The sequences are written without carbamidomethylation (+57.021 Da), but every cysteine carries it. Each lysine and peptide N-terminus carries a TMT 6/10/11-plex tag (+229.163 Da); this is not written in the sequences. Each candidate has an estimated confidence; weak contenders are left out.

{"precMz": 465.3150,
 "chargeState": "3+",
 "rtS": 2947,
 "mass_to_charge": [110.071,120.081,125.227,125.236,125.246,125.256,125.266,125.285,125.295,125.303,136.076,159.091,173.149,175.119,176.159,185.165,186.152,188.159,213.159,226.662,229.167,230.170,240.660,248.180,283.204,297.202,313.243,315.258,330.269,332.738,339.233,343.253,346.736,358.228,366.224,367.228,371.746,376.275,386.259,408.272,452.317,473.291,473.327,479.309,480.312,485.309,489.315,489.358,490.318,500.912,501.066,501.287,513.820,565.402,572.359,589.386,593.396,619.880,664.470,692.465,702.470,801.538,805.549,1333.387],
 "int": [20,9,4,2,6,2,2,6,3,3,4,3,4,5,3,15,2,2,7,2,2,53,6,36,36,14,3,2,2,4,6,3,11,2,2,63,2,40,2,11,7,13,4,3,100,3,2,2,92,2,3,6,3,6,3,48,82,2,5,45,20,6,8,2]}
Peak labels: y1 at 376.275; y2 at 490.318; y3 at 589.386; y4 at 702.470; y5 at 801.538; b1 at 367.228; b2 at 480.312; b2^2+ at 240.660; b3 at 593.396; b3^2+ at 297.202; b4 at 692.465; b4^2+ at 346.736; b5 at 805.549; y2-17 at 473.291; y3-17 at 572.359; a1 at 339.233; a2 at 452.317; a3 at 565.402; a4 at 664.470; internal IV-28 at 185.165; internal IV at 213.159; imm(H) at 110.071; intact tag at 230.170
Match: HLIVLVNK
ID confidence: high
PTMs: only the fixed ones
Chemical formula: C60[13C]8H118N14[15N]2O14
Precursor error: +0.7 ppm
Share of listed intensity explained: 77%
Bonds covered: 7 of 7
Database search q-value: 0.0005
Precursor neutral mass: 1392.923 Da
Residues the ladder does not order: none

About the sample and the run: The specimen is from Gadus morhua. Recorded for this sample: material: liver. The digesting enzyme was trypsin. The instrument in this experiment was Q Exactive; ions were fragmented by HCD.